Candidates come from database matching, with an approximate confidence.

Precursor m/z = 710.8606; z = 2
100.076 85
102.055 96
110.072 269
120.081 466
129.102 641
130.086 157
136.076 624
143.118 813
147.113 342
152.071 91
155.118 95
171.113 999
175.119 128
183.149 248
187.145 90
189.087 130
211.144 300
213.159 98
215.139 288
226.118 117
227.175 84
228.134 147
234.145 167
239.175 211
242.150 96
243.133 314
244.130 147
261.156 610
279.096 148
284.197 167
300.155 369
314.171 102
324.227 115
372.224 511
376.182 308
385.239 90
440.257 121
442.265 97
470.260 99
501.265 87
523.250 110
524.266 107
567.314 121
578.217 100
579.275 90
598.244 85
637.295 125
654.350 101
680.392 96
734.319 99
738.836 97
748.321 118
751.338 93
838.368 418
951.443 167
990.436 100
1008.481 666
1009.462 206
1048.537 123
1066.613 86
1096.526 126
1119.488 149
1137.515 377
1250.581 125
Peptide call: AVIEGLSNNFN[Deamidated]NK (prob. 98%)
PTMs: deamidation on N11; Formula: C61H97N17O22; Calculated monoisotopic mass: 1419.6994 Da; Mass error: +5.1 ppm; Bond coverage: 11 of 12; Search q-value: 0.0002; Protein: Glucose-6-phosphate isomerase (pgi, B0MH85); Protein positions: 90-102; Species: Anaerostipes caccae; Measured neutral mass: 1419.707 Da; Residues whose order the peaks leave open: A1-V2
Peak identities: b2 171.11; a2 143.12; y9 1008.48; y1-H2O 129.10; y2 261.16; imm F 120.08; y7 838.37; y10 1137.52; internal IEG 300.16; y1 147.11; internal IE 243.13; y3 376.18; internal IE-CO 215.14; b3 284.20; y8 951.44; y1-NH3 130.09; y2-NH3 244.13; y5 637.30; y4 523.25; b5 470.26; internal VI 213.16; a5 442.27; imm E 102.06; y6 751.34

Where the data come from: Species listed for the study: Anaerostipes caccae and Pseudoramibacter alactolyticus. enzyme=trypsin. The peptide ions were fragmented by HCD; the mass spectrometer was Q Exactive.